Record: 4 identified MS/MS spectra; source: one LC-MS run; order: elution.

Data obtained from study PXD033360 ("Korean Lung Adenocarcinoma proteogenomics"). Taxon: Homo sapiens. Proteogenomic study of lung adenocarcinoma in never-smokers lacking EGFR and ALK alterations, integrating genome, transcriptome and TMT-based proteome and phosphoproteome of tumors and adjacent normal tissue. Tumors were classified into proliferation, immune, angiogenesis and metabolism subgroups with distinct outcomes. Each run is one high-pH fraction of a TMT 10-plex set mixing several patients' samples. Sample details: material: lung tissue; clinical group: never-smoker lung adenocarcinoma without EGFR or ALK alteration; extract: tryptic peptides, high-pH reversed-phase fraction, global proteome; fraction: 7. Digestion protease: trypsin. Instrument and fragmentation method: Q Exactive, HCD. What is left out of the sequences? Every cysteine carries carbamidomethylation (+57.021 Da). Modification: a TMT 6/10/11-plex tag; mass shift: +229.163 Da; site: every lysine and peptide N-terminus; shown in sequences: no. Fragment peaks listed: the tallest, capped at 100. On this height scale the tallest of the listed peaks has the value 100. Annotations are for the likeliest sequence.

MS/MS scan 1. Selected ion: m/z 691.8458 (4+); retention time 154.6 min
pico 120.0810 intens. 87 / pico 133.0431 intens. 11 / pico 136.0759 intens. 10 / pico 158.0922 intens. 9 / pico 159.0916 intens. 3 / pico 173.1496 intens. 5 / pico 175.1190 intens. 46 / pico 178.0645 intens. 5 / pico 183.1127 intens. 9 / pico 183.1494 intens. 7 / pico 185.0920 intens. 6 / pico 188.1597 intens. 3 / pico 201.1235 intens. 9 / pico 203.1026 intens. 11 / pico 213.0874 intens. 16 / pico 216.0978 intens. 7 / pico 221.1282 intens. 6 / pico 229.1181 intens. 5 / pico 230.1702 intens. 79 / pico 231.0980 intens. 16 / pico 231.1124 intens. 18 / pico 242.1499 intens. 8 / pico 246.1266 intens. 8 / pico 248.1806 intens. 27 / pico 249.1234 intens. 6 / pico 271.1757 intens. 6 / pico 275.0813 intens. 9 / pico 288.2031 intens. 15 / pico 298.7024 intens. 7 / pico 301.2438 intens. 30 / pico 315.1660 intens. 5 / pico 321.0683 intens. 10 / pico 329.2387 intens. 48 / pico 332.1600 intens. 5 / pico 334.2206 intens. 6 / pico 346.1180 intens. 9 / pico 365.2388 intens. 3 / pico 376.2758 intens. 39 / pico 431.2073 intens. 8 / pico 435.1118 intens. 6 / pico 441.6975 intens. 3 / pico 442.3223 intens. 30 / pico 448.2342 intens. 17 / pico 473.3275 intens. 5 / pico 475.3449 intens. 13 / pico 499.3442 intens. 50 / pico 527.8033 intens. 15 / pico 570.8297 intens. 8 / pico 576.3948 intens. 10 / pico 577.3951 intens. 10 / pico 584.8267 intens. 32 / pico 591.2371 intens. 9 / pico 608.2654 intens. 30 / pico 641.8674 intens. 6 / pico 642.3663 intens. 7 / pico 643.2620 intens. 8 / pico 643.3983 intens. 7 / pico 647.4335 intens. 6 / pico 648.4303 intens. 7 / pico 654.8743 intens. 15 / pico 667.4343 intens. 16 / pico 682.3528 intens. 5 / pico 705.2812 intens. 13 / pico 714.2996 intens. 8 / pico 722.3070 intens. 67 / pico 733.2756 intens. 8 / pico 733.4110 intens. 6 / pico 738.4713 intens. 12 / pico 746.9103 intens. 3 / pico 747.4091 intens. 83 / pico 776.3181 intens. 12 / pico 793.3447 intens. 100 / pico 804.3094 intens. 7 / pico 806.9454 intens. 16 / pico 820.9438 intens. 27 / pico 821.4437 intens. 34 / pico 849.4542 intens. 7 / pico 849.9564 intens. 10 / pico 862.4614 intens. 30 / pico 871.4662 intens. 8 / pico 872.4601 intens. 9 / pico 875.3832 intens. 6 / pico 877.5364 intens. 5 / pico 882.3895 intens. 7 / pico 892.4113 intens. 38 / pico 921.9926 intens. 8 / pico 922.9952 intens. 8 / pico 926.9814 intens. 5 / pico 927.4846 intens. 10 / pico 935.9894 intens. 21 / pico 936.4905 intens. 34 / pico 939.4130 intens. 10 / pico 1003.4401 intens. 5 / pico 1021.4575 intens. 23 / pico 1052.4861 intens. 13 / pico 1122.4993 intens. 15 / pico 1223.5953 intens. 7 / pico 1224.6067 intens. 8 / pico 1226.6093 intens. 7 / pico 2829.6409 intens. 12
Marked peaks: 175.1190 is y(1) +R, 288.2031 is y(2) +I, 448.2342 is y(3) +C, 608.2654 is y(4) +C, 722.3070 is y(5) +N, 793.3447 is y(6) +A, 892.4113 is y(7) +V, 1021.4575 is y(8) +E, 1122.4993 is y(9) +T, 329.2387 is b(1) +V, 442.3223 is b(2) +L, 499.3442 is b(3) +G, 667.4343 is b(5) +PA, 738.4713 is b(6) +A, 527.8033 is b(8)++ +CR, 584.8267 is b(9)++ +N, 747.4091 is b(12)++ +PDI, 820.9438 is b(13)++ +F, 871.4662 is b(14)++ +T, 935.9894 is b(15)++ +E, 158.0922 is y(1)-NH3, 271.1757 is y(2)-NH3, 431.2073 is y(3)-NH3, 591.2371 is y(4)-NH3, 705.2812 is y(5)-NH3, 776.3181 is y(6)-NH3, 875.3832 is y(7)-NH3, 1003.4401 is y(8)-H2O, 682.3528 is b(11)-NH3++, 862.4614 is b(14)-H2O++, 926.9814 is b(15)-H2O++, 301.2438 is a(1), 185.0920 is int. PD-CO, 201.1235 is int. DI-CO, 203.1026 is int. TE-CO, 213.0874 is int. PD, 221.1282 is int. FT-CO, 229.1181 is int. DI, 231.0980 is int. TE, 231.1124 is int. FT-H2O, 249.1234 is int. FT, 275.0813 is int. NC, 321.0683 is int. CC, 346.1180 is int. ANC, 435.1118 is int. NCC, 120.0810 is imm(F), 133.0431 is imm(C(cam)), 230.1702 is intact tag, 821.4437 is b(13)++ 13C, 927.4846 is b(15)-H2O++ 13C, 936.4905 is b(15)++ 13C
Call: VLGPAACRNPDIFTEVANCCIR as its M+2 isotope - 90%
Modified residues: only the fixed ones | Formula: C114[13C]4H193N34[15N]O35S3 | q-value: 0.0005 | Source protein: E3 ubiquitin-protein ligase HUWE1 (HUWE1, Q7Z6Z7) | Measured neutral mass: 2763.354 Da (M+2 peak) | Stretches of unproven order: P4-A5, C7-R8, P10-I12

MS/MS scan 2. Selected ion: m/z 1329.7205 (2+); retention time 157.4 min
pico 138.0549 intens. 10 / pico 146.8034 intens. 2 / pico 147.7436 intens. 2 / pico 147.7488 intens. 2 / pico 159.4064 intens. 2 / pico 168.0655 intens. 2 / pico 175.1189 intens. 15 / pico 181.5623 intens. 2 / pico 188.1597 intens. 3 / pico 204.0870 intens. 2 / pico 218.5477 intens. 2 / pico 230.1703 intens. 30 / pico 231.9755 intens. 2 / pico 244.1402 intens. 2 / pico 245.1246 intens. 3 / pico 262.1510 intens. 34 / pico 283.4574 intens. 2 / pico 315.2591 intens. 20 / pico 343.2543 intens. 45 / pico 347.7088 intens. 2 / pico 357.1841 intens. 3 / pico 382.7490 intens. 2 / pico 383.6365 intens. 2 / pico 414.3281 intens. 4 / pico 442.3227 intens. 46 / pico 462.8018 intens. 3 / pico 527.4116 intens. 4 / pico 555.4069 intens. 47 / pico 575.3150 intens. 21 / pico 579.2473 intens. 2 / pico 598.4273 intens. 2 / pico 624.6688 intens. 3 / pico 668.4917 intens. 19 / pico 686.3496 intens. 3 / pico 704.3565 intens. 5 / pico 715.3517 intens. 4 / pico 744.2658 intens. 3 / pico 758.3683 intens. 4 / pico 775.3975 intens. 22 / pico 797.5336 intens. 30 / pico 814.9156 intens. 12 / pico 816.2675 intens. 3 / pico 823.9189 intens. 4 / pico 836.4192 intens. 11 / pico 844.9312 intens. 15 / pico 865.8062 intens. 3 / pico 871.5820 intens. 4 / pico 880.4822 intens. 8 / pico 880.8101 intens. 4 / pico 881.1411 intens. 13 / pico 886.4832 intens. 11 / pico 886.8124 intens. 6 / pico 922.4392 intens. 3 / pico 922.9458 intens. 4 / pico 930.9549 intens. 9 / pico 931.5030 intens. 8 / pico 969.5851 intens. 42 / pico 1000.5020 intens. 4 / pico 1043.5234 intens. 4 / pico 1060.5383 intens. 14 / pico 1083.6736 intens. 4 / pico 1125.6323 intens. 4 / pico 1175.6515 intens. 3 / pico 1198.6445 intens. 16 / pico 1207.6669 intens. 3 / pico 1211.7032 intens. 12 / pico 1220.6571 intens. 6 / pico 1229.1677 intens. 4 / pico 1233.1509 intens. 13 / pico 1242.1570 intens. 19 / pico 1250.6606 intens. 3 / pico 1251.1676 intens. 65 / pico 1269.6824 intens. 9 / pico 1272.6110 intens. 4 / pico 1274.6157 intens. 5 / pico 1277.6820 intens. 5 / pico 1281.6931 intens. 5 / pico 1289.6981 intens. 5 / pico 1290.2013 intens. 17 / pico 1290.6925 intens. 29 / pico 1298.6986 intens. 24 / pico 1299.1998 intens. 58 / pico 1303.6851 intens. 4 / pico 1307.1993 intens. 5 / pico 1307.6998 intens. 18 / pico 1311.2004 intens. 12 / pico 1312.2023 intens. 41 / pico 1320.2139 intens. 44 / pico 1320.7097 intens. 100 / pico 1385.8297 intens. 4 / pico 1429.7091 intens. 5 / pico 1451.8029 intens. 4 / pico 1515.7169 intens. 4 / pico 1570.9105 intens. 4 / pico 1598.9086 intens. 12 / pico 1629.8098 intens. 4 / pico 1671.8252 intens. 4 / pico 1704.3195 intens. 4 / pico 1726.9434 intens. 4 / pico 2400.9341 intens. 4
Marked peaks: 175.1189 is y(1) +R, 262.1510 is y(2) +S, 575.3150 is y(5) +LAE, 704.3565 is y(6) +E, 775.3975 is y(7) +A, 931.5030 is y(8) +R, 1060.5383 is y(9) +E, 844.9312 is y(14)++, 930.9549 is y(16)++ +GD, 343.2543 is b(1) +L, 442.3227 is b(2) +V, 555.4069 is b(3) +I, 668.4917 is b(4) +I, 797.5336 is b(5) +E, 969.5851 is b(7) +GD, 1211.7032 is b(9) +LE, 1726.9434 is b(13), 1198.6445 is b(19)++, 1242.1570 is b(20)++ +S, 244.1402 is y(2)-H2O, 245.1246 is y(2)-NH3, 686.3496 is y(6)-H2O, 758.3683 is y(7)-NH3, 1272.6110 is y(11)-H2O, 1429.7091 is y(12)-NH3, 715.3517 is y(12)-NH3++, 1671.8252 is y(14)-NH3, 836.4192 is y(14)-NH3++, 922.4392 is y(16)-NH3++, 1233.1509 is b(20)-H2O++, 315.2591 is a(1), 414.3281 is a(2), 527.4116 is a(3), 1320.2139 is precursor-H2O++, 1320.7097 is precursor-NH3++, 230.1703 is intact tag, 922.9458 is y(16)-NH3++ 13C
Call: LVIIEGDLERTEERAELAESR as its M+1 isotope - 99%
Modified residues: only the fixed ones | Formula: C110[13C]4H194N31[15N]O40 | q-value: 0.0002 | Measured neutral mass: 2657.426 Da (M+1 peak) | Stretches of unproven order: G6-D7, L8-E9, R10-E12, L17-E19

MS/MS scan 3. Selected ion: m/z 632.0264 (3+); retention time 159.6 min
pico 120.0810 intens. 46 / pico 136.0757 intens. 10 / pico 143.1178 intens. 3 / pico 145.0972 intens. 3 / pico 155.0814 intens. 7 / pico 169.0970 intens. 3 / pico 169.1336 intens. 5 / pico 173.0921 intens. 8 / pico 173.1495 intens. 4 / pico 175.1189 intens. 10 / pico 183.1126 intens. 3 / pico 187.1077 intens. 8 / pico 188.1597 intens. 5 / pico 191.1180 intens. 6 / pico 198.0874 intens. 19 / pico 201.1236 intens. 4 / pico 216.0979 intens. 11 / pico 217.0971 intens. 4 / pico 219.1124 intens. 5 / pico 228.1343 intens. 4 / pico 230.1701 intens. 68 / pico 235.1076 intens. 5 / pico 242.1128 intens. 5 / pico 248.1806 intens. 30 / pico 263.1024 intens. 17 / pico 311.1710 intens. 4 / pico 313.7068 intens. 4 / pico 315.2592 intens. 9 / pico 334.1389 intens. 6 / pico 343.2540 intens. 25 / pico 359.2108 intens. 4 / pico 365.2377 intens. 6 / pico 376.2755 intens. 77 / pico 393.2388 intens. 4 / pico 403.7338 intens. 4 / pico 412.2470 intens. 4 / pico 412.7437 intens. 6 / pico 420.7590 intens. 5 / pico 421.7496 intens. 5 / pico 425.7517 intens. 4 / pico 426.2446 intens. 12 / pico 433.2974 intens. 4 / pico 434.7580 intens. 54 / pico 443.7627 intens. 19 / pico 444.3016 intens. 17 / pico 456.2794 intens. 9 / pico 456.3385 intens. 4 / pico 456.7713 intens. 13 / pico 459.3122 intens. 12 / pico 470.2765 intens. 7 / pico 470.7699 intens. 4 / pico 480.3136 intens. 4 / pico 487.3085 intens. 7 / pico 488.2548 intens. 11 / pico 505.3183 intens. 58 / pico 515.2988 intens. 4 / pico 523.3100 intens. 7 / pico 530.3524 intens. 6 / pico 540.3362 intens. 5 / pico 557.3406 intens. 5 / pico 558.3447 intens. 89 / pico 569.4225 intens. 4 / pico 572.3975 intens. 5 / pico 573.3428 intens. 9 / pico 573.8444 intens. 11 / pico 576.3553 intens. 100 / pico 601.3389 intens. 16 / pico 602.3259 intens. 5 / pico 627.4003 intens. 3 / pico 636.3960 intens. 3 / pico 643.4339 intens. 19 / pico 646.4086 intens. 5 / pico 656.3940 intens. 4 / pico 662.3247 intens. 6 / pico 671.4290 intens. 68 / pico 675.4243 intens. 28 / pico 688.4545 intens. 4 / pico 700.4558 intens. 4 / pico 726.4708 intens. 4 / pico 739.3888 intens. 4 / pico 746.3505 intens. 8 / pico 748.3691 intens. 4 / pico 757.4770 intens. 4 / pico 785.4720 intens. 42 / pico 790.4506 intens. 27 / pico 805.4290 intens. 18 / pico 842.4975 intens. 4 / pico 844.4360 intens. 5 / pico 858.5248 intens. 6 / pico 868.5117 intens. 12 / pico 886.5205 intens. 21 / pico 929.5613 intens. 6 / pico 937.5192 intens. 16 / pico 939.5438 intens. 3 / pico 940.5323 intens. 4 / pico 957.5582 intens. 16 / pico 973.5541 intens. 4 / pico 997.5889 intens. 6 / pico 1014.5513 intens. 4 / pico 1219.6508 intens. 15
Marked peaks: 376.2755 is y(1) +K, 505.3183 is y(2) +E, 576.3553 is y(3) +A, 675.4243 is y(4) +V, 790.4506 is y(5) +D, 937.5192 is y(6) +F, 343.2540 is b(1) +L, 444.3016 is b(2) +T, 558.3447 is b(3) +N, 671.4290 is b(4) +L, 785.4720 is b(5) +N, 886.5205 is b(6) +T, 957.5582 is b(7) +A, 1219.6508 is b(9) +FD, 487.3085 is y(2)-H2O, 540.3362 is b(3)-H2O, 868.5117 is b(6)-H2O, 939.5438 is b(7)-H2O, 940.5323 is b(7)-NH3, 315.2592 is a(1), 530.3524 is a(3), 643.4339 is a(4), 757.4770 is a(5), 858.5248 is a(6), 929.5613 is a(7), 145.0972 is int. TA-CO, 155.0814 is int. TA-H2O, 173.0921 is int. TA, 191.1180 is int. AF-CO, 198.0874 is int. TN-H2O, 216.0979 is int. TN, 219.1124 is int. AF, 228.1343 is int. NL, 235.1076 is int. FD-CO, 263.1024 is int. FD, 334.1389 is int. AFD, 120.0810 is imm(F), 230.1701 is intact tag
Call: LTNLNTAFDVAEK - 99%
Modified residues: only the fixed ones | Formula: C79[13C]8H142N18[15N]2O26 | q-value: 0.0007 | Source protein: Alpha-actinin-1 (ACTN1, P12814) | Measured neutral mass: 1893.057 Da | Stretches of unproven order: none

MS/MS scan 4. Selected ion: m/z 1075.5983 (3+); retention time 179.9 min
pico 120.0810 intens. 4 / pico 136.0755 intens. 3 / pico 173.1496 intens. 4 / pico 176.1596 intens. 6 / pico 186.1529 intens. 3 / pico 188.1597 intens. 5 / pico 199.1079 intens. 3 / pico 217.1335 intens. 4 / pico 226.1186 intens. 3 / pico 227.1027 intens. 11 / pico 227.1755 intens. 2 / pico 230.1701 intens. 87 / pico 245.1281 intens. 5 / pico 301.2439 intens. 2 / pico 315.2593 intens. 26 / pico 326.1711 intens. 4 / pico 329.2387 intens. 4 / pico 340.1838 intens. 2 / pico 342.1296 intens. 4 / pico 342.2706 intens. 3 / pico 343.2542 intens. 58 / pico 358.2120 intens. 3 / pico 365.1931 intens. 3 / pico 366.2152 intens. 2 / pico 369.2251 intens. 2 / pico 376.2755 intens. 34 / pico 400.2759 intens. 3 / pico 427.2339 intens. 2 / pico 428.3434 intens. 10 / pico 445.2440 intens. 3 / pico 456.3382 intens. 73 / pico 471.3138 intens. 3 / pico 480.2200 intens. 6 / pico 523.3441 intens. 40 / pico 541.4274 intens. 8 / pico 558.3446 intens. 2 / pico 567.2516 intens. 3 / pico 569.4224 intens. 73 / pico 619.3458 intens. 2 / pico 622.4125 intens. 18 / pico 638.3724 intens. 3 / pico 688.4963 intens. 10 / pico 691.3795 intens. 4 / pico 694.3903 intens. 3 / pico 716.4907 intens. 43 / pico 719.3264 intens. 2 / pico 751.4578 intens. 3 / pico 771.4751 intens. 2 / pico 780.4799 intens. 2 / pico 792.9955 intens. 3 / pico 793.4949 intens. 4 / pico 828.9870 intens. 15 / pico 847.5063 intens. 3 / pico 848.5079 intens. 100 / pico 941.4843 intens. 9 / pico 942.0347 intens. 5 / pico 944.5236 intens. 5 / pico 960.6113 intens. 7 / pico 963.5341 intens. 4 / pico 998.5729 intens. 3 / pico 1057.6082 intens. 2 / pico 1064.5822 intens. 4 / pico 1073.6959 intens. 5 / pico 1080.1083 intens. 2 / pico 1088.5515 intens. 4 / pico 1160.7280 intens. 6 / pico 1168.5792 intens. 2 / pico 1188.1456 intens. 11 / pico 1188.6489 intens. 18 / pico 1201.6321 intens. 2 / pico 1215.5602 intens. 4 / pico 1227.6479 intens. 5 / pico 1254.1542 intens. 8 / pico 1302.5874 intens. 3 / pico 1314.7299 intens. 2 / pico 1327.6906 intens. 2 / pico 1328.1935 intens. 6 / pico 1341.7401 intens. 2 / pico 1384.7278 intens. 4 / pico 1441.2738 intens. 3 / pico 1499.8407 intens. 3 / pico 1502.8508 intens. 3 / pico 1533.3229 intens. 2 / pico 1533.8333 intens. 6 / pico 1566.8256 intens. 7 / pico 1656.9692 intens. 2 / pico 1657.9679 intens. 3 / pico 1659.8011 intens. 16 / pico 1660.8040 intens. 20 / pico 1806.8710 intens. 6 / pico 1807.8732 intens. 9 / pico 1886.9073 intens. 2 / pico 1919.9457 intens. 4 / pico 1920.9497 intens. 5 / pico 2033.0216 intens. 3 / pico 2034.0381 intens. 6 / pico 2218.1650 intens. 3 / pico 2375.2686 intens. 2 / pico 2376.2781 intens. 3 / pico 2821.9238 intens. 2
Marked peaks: 376.2755 is y(1) +K, 523.3441 is y(2) +F, 622.4125 is y(3) +V, 751.4578 is y(4) +E, 848.5079 is y(5) +P, 963.5341 is y(6) +D, 1064.5822 is y(7) +T, 1227.6479 is y(8) +Y, 1566.8256 is y(11) +PEI, 1254.1542 is y(19)++, 1327.6906 is y(20)++ +F, 343.2542 is b(1) +L, 456.3382 is b(2) +L, 569.4224 is b(3) +L, 716.4907 is b(4) +F, 960.6113 is b(6) +PF, 1073.6959 is b(7) +L, 1160.7280 is b(8) +S, 771.4751 is b(11)++ +PQR, 1656.9692 is b(12) +D, 828.9870 is b(12)++, 942.0347 is b(14)++ +PE, 998.5729 is b(15)++ +I, 1080.1083 is b(16)++ +Y, 2375.2686 is b(18) +TD, 1188.1456 is b(18)++, 315.2593 is a(1), 428.3434 is a(2), 541.4274 is a(3), 688.4963 is a(4), 199.1079 is int. PE-CO, 217.1335 is int. FP-CO, 226.1186 is int. PQ, 227.1027 is int. PE, 227.1755 is int. LL, 245.1281 is int. FP, 326.1711 is int. PEV, 340.1838 is int. PEI, 342.1296 is int. DPE, 358.2120 is int. LFP, 445.2440 is int. PFLS, 719.3264 is int. PEIYTD, 120.0810 is imm(F), 136.0755 is imm(Y), 230.1701 is intact tag, 1188.6489 is b(18)++ 13C, 1328.1935 is y(20)++ 13C, 1657.9679 is b(12) 13C, 2376.2781 is b(18) 13C
Call: LLLFPFLSPQRDPEIYTDPEVFK as its M+2 isotope - 99%
Modified residues: only the fixed ones | Formula: C149[13C]8H238N30[15N]2O40 | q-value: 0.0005 | Source protein: Prostacyclin synthase (PTGIS, Q16647) | Measured neutral mass: 3223.773 Da (M+2 peak) | Stretches of unproven order: P5-F6, P9-R11, P13-E14